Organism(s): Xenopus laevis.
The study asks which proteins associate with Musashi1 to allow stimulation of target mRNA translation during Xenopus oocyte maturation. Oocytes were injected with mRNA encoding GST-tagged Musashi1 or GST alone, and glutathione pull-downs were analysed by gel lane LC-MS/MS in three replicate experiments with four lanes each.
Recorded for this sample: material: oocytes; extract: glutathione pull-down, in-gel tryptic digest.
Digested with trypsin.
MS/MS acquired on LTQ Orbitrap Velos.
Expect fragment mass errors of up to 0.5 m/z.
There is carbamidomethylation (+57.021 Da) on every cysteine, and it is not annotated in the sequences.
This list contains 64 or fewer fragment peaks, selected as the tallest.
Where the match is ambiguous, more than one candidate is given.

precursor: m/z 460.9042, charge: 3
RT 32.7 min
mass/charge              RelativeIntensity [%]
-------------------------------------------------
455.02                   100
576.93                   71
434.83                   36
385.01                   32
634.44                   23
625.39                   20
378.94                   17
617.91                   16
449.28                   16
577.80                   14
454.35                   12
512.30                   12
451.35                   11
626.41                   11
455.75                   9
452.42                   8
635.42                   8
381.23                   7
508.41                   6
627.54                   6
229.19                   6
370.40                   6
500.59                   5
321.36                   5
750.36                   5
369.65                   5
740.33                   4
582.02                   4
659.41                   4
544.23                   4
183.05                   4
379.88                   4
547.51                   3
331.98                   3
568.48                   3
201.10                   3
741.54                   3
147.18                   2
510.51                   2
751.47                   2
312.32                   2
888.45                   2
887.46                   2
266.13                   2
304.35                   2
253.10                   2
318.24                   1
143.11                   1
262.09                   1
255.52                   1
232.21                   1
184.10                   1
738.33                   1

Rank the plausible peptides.
LDHKFDLMYAK
Conf.: 90%

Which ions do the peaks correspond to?
147.18 y1+ | 229.19 b2+ | 321.36 b5++ | 378.94 b6++ | 381.23 y3+ | 385.01 y9+++ | 455.02 prec-H2O+++ | 508.41 y8++ | 512.30 y4+ | 576.93 y9++ | 617.91 b10++ | 625.39 y5+ | 634.44 y10++ | 740.33 y6+ | 887.46 y7+